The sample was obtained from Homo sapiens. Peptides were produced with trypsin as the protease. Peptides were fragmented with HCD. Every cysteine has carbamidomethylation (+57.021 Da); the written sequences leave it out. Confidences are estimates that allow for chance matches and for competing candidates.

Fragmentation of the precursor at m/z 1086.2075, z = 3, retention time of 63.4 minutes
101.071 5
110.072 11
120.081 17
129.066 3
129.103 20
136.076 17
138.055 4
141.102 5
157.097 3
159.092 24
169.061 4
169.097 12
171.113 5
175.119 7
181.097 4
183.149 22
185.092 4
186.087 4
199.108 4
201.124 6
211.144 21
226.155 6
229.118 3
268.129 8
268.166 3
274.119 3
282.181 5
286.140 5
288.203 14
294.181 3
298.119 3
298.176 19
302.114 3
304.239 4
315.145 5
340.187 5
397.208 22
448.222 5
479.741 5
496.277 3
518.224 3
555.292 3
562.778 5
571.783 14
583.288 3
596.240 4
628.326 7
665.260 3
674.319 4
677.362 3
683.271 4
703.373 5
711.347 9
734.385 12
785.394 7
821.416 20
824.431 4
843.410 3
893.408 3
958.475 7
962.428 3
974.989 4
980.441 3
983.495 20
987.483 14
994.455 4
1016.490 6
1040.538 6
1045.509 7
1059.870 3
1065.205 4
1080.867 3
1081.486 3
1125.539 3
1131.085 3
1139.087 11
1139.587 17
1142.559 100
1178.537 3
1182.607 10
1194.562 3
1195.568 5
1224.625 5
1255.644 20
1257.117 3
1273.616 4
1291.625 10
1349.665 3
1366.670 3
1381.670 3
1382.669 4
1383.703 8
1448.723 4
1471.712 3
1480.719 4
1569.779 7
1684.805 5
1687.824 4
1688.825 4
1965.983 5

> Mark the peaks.
175.119 y1 +R, 288.203 y2 +L, 677.362 y5 +PYE, 734.385 y6 +G, 821.416 y7 +S, 958.475 y8 +H, 479.741 y8^2+, 1045.509 y9 +S, 1142.559 y10 +P, 571.783 y10^2+, 1255.644 y11 +L, 628.326 y11^2+, 1383.703 y12 +Q, 1569.779 y13 +W, 785.394 y13^2+, 1684.805 y14 +D, 1965.983 y17 +PAL, 983.495 y17^2+, 1139.087 y20^2+ +PTL, 1182.607 y21^2+ +S, 211.144 b2 +PL, 298.176 b3 +S, 496.277 b5 +PT, 893.408 b8 +SYM(ox), 980.441 b9 +S, 1178.537 b11 +PT, 1291.625 b12 +L, 1687.824 b16, 1125.539 y10-17, 562.778 y10-18^2+, 1366.670 y12-17, 974.989 y17-17^2+, 1471.712 y26-17^2+, 962.428 b9-18, 1273.616 b12-18, 183.149 a2, 141.102 internal PA-28, 157.097 internal SP-28, 169.097 internal PA, 171.113 internal PT-28, 181.097 internal PT-18, 185.092 internal SP, 199.108 internal PT, 201.124 internal LS, 229.118 internal LD, 268.129 internal SPT-18, 274.119 internal DW-28, 282.181 internal LPA, 286.140 internal SPT, 302.114 internal DW, 315.145 internal WQ, 397.208 internal PALD, 583.288 internal PALDW, 596.240 internal PTSYM(ox), 683.271 internal PTSYM(ox)S, 711.347 internal PALDWQ, 101.071 Q immonium, 110.072 H immonium, 136.076 Y immonium, 159.092 W immonium, 1139.587 y20^2+ 13C, 1688.825 b16 13C

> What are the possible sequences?
* PLSPTSYM(ox)SPTLPALDWQLPSHSGPYELR | 99%